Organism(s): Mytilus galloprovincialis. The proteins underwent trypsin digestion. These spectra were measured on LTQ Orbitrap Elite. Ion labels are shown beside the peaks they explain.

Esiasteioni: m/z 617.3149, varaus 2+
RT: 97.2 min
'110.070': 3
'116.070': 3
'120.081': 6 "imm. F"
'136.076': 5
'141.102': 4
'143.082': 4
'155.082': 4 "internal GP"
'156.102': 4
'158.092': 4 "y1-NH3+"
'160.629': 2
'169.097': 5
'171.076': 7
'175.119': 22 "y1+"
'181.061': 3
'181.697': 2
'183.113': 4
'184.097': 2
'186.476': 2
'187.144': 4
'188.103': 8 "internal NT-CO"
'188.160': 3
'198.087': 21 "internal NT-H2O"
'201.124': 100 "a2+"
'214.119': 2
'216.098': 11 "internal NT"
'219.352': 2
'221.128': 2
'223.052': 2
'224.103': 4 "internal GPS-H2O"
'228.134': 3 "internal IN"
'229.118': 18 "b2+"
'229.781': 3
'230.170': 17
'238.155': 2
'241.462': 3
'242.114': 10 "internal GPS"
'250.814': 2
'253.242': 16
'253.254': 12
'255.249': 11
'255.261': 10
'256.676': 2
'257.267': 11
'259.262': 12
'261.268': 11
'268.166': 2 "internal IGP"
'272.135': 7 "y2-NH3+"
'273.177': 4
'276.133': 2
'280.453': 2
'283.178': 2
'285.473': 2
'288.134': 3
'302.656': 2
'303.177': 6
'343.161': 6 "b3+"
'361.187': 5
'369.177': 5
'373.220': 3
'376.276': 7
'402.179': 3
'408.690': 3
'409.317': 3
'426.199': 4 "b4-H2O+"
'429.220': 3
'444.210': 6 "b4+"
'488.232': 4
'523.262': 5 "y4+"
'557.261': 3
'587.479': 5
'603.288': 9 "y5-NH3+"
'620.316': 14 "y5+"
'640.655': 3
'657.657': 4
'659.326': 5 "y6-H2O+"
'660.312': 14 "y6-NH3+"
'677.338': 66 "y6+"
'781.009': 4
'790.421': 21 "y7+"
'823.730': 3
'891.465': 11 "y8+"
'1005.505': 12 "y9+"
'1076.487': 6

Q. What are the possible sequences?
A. DINTIGPSFNR, probability 0.99

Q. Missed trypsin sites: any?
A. Zero.

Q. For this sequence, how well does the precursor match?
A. Referenced to the computed m/z of 617.3148, the error is +0.2 ppm.